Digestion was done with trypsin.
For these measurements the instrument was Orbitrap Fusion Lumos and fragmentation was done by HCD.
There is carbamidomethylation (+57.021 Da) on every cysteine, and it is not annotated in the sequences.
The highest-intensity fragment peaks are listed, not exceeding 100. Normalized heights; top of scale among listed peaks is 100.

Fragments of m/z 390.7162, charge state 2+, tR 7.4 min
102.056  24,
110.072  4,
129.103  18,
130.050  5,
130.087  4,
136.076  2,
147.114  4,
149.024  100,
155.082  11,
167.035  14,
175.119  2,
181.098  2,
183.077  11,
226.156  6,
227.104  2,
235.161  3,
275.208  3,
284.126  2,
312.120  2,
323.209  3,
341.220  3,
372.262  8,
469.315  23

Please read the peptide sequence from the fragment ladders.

In neutral form, the 2+ precursor at m/z 390.7162 has a mass of 779.418 Da.

y ions in order from the C-terminus, measured from water plus a proton (19.018):
y1 147.114: +128.096 = K
y2 275.208: +128.094 = K
y3 372.262: +97.054 = P
y4 469.315: +97.053 = P
Delta mass, final y ion to intact peptide (MH+): 311.11 = a gap, not read here

b ions, from the N-terminus, starting at a proton (1.007):
b? 183.077: +182.070 = a gap, not read here
b? 312.120: +129.043 = E

Reading, N- to C-terminus: [182.070 Da]EPPKK (unresolved stretches are given as masses).

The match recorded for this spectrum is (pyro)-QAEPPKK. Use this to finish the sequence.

182.070: (pyro)-QA, 182.069 by calculation
The peptide's calculated mass is 779.418 Da.

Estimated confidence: 0.99
Fragment annotation: 102.056 -> imm E, 129.103 -> y1-H2O, 130.087 -> y1-NH3, 147.114 -> y1, 155.082 -> a2, 183.077 -> b2, 235.161 -> y4++, 275.208 -> y2, 284.126 -> a3, 312.120 -> b3, 323.209 -> internal PPK, 372.262 -> y3, 469.315 -> y4